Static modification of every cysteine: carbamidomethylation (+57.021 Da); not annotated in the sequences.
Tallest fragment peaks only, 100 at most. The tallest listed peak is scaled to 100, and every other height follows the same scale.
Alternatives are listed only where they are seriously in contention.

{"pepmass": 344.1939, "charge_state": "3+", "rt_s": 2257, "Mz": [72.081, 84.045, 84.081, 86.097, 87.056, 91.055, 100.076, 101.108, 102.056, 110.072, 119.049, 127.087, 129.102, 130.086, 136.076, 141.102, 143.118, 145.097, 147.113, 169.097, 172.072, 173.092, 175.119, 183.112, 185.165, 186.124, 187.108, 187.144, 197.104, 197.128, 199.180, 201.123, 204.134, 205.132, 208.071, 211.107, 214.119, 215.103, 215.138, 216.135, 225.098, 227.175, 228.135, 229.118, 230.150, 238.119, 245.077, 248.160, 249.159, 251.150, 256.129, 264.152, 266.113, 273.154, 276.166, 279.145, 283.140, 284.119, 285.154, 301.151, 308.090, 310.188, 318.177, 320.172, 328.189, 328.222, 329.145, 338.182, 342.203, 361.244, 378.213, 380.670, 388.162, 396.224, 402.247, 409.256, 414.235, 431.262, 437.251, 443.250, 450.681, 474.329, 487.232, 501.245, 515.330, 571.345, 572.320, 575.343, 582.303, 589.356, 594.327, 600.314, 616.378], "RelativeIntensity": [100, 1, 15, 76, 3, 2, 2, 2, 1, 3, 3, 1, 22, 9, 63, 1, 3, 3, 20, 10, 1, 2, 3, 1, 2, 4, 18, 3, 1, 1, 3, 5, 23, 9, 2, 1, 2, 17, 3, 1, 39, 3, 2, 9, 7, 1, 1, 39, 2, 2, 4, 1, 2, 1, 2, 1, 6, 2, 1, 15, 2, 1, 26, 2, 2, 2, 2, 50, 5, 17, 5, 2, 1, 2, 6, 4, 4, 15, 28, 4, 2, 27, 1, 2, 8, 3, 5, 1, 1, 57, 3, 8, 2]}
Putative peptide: SHIVYLNGK
Probability: 99%
Modified residues: none | Mass error: -0.8 ppm | Share of listed intensity explained: 64% | Bonds covered: 7 of 8 | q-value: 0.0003 | Source protein: Putative lipoprotein (PBR_1847, D8DUU4) | Residues: 149-157 | Protein's organism: Segatella baroniae | Neutral mass: 1029.560 Da
Identified fragments:
mz,ion
72.081,imm V
84.081,imm K-NH3
86.097,imm L/I
87.056,imm N
101.108,imm K
110.072,imm H
129.102,y1-H2O
130.086,y1-NH3
136.076,imm Y
147.113,y1
172.072,int. NG
186.124,y2-H2O
187.108,y2-NH3
197.104,a2
204.134,y2
216.135,y4²⁺
225.098,b2
228.135,int. LN
251.150,int. HI
285.154,int. LNG
301.151,y3-NH3
310.188,a3
318.177,y3
320.172,b3-H2O
338.182,b3
409.256,a4
414.235,y4-NH3
431.262,y4
437.251,b4
572.320,a5
582.303,b5-H2O
594.327,y5
600.314,b5

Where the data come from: The sample was taken from Segatella baroniae B14. Conditions of this sample: strain: B14; material: cells; medium: M2-B. The digest was prepared with trypsin. How were the spectra acquired? On Q Exactive HF, using HCD.